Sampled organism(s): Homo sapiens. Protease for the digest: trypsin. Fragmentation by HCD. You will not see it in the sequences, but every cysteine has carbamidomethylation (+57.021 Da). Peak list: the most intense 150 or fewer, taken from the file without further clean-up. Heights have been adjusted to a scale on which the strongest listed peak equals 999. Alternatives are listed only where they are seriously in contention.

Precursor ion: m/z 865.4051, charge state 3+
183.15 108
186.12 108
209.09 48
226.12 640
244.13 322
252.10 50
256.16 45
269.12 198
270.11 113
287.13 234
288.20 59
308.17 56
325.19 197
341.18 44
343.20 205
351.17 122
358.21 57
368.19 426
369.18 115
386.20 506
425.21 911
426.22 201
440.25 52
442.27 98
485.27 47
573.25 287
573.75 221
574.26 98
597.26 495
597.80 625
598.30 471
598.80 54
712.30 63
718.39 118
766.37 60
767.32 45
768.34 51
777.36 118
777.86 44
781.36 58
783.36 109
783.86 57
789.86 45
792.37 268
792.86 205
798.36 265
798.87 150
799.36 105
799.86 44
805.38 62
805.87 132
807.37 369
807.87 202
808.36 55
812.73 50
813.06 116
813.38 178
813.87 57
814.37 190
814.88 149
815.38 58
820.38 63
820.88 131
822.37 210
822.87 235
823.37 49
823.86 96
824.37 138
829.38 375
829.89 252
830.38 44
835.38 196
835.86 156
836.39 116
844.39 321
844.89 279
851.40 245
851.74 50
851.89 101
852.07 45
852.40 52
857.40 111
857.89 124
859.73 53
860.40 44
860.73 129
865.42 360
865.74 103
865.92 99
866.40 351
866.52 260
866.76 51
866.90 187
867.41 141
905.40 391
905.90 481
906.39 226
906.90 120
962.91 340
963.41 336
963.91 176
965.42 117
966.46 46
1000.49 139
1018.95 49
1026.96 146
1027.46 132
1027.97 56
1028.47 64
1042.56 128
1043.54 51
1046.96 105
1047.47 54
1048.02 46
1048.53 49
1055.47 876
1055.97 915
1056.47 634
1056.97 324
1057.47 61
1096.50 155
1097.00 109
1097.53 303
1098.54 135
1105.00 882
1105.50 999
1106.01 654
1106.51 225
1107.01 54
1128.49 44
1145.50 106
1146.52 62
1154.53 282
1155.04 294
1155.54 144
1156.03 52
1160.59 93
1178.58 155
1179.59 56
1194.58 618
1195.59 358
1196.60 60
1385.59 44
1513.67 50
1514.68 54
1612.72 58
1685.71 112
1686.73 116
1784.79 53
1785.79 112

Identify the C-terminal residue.
R, that is, arginine.

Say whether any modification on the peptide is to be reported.
Affirmative: carbamylation on the N-terminus.

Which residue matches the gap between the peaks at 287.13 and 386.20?
Subtraction gives 99.07, which matches the residue mass of valine (V) (99.07).

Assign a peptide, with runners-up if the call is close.
(carb)-DKVVGKDYLLCDYNRDGDSYR
Confidence in the match: 99%
Also possible: none in contention

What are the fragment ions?
- 186.12: int(GK)
- 244.13: int(KD)
- 256.16: int(VVG)
- 269.12: b2-H2O+
- 270.11: b2-NH3+
- 287.13: b2+
- 358.21: a3+
- 368.19: b3-H2O+
- 369.18: b3-NH3+
- 386.20: b3+
- 425.21: y3+
- 426.22: y3+ M+1
- 485.27: b4+
- 573.25: y9++
- 573.75: y9++ M+1
- 574.26: y9++ M+2
- 597.26: y5+
- 712.30: y6+
- 767.32: y12++
- 798.36: b13-NH3++
- 798.87: b13-NH3++ M+1
- 799.36: b13-NH3++ M+2
- 812.73: y20+++
- 813.06: y20+++ M+1
- 823.86: y13++
- 824.37: y13++ M+1
- 859.73: p-NH3+++
- 905.40: y14++
- 905.90: y14++ M+1
- 906.39: y14++ M+2
- 906.90: y14++ M+3
- 962.91: y15++
- 963.41: y15++ M+1
- 963.91: y15++ M+2
- 965.42: y8-NH3+
- 1026.96: y16++
- 1027.46: y16++ M+1
- 1027.97: y16++ M+2
- 1028.47: y16++ M+3
- 1043.54: b9-H2O+
- 1046.96: y17-NH3++
- 1047.47: y17-NH3++ M+1
- 1055.47: y17++
- 1055.97: y17++ M+1
- 1056.47: y17++ M+2
- 1056.97: y17++ M+3
- 1096.50: y18-NH3++
- 1097.00: y18-NH3++ M+1
- 1105.00: y18++
- 1105.50: y18++ M+1
- 1106.01: y18++ M+2
- 1106.51: y18++ M+3
- 1145.50: y9+
- 1154.53: y19++
- 1155.04: y19++ M+1
- 1155.54: y19++ M+2